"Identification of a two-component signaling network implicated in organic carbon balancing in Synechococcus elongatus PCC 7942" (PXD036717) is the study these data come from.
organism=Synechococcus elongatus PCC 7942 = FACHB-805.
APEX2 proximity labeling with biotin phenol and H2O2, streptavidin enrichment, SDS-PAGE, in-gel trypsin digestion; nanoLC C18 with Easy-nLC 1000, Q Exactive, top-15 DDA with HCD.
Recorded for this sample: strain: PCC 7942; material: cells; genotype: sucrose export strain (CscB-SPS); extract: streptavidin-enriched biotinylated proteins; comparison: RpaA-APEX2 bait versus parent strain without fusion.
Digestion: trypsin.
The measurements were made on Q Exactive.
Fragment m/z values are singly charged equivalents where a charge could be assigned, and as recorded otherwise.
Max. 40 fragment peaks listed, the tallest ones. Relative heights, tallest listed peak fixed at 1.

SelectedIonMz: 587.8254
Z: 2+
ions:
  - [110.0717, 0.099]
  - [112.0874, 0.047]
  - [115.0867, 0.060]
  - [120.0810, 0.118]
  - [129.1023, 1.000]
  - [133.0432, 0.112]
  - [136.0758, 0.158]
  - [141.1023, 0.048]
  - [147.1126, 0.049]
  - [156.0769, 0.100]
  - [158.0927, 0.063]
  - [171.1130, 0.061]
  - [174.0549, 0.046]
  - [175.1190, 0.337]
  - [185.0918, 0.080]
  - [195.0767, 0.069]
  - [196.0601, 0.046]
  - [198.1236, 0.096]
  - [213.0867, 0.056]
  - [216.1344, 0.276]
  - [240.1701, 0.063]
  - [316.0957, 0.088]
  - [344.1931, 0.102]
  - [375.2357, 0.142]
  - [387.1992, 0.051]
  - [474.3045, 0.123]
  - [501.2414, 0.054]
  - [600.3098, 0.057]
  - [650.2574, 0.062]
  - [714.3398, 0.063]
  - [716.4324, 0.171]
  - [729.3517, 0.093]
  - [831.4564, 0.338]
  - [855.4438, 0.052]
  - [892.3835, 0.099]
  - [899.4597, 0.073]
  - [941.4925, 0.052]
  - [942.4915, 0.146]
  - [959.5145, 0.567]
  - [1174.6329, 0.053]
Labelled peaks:
112.0874 → imm. R-NH3
158.0927 → y1-NH3
175.1190 → y1
198.1236 → b2-H2O
216.1344 → b2
344.1931 → b3
375.2357 → y3
474.3045 → y4
716.4324 → y6
831.4564 → y7
942.4915 → y8-NH3
959.5145 → y8
Hits:
#1 SKQDELVSLR - 99%
Mods: none
Calculated monoisotopic mass: 1173.6354 Da
Precursor error: +0.8 ppm
Cleavages seen: 6 of 9
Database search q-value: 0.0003
Measured neutral mass: 1173.636 Da